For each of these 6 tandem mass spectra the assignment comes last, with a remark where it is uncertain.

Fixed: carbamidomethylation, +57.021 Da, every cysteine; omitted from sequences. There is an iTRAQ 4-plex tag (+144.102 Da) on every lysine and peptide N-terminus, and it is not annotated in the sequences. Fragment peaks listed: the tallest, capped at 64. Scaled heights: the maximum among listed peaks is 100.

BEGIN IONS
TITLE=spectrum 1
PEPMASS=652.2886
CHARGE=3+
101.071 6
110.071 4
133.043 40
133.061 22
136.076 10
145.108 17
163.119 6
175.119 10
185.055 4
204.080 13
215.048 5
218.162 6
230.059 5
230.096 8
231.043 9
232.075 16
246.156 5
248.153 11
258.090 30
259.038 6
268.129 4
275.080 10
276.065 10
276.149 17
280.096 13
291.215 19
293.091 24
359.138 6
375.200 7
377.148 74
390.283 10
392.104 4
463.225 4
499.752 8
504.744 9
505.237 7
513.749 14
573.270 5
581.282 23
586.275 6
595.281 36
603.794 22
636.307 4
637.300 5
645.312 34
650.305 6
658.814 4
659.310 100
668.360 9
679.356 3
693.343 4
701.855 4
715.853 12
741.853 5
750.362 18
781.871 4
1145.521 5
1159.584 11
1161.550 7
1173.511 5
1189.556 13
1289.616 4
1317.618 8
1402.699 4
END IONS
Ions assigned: no assignments
Rank 1: unassigned

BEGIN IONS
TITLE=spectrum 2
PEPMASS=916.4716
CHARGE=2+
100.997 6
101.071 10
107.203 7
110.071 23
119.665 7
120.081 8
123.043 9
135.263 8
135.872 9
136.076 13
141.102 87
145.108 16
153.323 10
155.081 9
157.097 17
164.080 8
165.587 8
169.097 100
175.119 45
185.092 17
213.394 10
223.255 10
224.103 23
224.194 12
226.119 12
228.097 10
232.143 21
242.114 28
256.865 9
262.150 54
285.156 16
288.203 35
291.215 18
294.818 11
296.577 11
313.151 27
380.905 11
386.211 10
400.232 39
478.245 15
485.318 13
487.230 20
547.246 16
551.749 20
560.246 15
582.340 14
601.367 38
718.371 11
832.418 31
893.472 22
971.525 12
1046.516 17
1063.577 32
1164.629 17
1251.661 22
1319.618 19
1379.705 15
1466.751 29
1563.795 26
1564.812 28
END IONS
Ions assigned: no assignments
Rank 1: unidentified

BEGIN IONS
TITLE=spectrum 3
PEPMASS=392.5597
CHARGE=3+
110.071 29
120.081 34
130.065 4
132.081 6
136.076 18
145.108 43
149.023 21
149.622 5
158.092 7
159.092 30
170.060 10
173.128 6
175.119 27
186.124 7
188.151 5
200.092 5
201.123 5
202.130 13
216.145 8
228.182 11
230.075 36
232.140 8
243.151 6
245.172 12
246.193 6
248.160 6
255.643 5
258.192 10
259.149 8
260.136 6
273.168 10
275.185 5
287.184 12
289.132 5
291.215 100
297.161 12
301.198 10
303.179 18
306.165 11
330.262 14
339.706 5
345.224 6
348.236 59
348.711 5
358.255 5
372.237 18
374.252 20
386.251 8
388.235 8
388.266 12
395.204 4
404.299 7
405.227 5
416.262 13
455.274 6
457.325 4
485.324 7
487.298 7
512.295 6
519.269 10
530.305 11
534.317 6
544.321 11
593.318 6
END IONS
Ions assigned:
175.12 y1 +R
232.14 y2 +G
345.22 y3 +L
416.26 y4 +A
487.30 y5 +A
544.32 y6 +G
158.09 y1-NH3
145.11 intact tag
Rank 1: MQARGAALGR selected as M+1, 0.80; or something else, 0.20

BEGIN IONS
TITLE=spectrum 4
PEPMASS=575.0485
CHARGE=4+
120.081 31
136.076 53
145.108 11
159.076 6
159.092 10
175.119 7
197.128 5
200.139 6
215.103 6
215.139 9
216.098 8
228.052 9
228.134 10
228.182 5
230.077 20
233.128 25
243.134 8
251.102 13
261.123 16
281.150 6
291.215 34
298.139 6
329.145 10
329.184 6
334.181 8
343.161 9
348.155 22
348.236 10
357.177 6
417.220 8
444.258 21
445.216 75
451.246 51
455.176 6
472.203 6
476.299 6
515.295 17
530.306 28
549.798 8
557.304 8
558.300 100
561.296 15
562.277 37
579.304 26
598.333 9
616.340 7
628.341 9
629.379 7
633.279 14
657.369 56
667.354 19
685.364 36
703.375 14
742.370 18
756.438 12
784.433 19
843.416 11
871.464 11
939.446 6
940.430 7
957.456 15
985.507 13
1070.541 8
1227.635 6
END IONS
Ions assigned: no assignments
Rank 1: unassigned

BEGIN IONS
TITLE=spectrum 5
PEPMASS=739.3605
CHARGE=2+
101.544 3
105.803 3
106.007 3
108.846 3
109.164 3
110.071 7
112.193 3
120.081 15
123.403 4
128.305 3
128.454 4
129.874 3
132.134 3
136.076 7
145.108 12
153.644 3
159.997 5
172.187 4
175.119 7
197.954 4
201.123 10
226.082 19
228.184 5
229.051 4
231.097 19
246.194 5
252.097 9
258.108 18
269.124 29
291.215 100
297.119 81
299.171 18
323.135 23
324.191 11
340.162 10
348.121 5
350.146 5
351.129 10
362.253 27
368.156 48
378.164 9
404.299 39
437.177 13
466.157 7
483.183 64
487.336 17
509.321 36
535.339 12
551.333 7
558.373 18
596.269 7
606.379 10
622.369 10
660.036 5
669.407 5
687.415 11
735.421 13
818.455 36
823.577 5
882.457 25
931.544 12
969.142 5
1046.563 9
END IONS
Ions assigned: no assignments
Rank 1: not identified

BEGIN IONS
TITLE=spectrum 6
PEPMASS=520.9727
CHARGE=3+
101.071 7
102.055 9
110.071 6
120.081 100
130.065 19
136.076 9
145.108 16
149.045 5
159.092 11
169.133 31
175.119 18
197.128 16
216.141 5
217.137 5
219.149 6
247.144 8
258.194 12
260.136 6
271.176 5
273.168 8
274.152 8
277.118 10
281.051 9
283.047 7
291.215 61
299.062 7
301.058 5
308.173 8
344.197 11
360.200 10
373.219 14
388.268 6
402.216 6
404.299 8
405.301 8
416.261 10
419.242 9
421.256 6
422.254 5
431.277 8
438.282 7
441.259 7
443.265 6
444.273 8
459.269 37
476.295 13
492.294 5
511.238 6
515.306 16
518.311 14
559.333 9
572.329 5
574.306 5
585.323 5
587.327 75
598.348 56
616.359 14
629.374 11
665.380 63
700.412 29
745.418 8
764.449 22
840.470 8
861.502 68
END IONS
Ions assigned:
175.12 y1 +R
419.24 y3 +MI
518.31 y4 +V
665.38 y5 +F
764.45 y6 +V
861.50 y7 +P
273.17 b1 +Q
360.20 b2 +S
459.27 b3 +V
587.33 b4 +Q
700.41 b5 +I
271.18 y2-NH3
402.22 y3-NH3
441.26 b3-H2O
431.28 a3
559.33 a4
169.13 internal PV-CO
197.13 internal PV
219.15 internal VF-CO
247.14 internal VF
344.20 internal PVF
443.27 internal PVFV
574.31 internal PVFVM
101.07 immonium Q
120.08 immonium F
145.11 intact tag
Rank 1: QSVQIPVFVMIR, 0.90

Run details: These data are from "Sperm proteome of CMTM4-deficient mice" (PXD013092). The origin of the sample is Mus musculus. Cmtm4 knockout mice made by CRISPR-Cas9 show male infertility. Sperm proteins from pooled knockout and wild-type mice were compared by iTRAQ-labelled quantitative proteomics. The protein sample was treated with trypsin for digestion. The mass spectrometer was Q Exactive.